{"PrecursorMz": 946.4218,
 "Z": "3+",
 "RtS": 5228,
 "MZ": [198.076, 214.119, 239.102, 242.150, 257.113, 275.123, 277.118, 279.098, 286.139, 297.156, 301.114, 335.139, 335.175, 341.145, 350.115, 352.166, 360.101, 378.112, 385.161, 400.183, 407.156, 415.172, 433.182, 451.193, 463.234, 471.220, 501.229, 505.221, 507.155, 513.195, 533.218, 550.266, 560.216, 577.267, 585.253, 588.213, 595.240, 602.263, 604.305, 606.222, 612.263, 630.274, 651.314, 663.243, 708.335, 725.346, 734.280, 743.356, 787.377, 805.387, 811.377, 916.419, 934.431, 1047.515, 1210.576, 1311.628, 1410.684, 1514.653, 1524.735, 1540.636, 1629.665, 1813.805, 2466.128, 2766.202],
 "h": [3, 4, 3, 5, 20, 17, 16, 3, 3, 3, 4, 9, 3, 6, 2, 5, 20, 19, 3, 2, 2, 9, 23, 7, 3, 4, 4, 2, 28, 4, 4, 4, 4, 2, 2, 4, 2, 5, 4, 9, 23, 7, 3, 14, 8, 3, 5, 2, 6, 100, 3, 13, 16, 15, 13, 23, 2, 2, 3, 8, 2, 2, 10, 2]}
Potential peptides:
1) C[Pyro-carbamidomethyl]SFEVGAYDLGMNVTYLEPGTSQMGK [70%]
Observed mass: 2836.244 Da
Explained peaks:
m/z 335.175: y3
m/z 463.234: y4
m/z 550.266: y5
m/z 651.314: y6
m/z 708.335: y7
m/z 805.387: y8
m/z 934.431: y9
m/z 1047.515: y10
m/z 1210.576: y11
m/z 1311.628: y12
m/z 1410.684: y13
m/z 1524.735: y14
m/z 378.112: b3
m/z 507.155: b4
m/z 606.222: b5
m/z 663.243: b6
m/z 734.280: b7
m/z 787.377: y8-H2O
m/z 916.419: y9-H2O
m/z 360.101: b3-H2O
m/z 588.213: b5-H2O
m/z 350.115: a3
m/z 214.119: internal-NV
m/z 277.118: internal-FE
m/z 279.098: internal-YD
m/z 286.139: internal-EVG
m/z 407.156: internal-GAYD
m/z 471.220: internal-PGTSQ
m/z 602.263: internal-PGTSQM

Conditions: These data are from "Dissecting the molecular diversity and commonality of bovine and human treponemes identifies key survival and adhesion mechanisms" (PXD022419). Experimental condition: organism: Treponema phagedenis; material: cell pellet. Cleaved with trypsin. The peptides were measured on Q Exactive.